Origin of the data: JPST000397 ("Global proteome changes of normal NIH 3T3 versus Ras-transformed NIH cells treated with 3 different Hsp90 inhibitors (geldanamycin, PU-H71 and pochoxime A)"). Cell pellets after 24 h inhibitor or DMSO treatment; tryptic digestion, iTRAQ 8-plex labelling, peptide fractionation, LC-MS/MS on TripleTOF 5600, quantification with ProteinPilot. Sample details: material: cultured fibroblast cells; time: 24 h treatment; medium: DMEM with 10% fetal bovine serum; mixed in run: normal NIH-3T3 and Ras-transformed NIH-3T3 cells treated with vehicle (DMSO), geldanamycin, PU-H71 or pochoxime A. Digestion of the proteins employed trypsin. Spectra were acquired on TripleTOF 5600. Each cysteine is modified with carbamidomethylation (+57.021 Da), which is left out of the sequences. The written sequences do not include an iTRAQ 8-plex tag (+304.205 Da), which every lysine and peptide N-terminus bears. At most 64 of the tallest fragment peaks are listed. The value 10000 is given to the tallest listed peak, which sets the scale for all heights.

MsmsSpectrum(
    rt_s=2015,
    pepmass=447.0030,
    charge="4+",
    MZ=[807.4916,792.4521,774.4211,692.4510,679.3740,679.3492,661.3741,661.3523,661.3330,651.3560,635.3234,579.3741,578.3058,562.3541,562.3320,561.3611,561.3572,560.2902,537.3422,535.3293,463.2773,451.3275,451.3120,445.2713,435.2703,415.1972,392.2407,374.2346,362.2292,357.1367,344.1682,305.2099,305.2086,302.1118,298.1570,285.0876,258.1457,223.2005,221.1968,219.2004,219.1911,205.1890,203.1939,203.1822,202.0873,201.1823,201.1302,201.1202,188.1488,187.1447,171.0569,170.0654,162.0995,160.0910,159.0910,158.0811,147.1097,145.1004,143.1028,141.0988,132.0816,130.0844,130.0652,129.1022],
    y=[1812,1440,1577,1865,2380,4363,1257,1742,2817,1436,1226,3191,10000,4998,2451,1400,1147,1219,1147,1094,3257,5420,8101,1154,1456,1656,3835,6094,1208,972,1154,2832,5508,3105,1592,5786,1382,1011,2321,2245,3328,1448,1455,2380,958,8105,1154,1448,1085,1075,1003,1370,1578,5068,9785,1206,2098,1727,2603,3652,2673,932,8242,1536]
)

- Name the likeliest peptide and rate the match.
  SADTLWDIQK
How sure: 0.99

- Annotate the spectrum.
  578.3058 = b3, 159.0910 = immonium W, 451.3120 = y1, 562.3541 = y2-NH3, 679.3492 = b4, 392.2407 = b1, 463.2773 = b2, 579.3741 = y2, 305.2099 = tag ion, 692.4510 = y3, 807.4916 = y4, 661.3523 = b4-H2O, 774.4211 = b5-H2O, 792.4521 = b5, 651.3560 = a4, 561.3611 = y2-H2O, 560.2902 = b3-H2O, 445.2713 = b2-H2O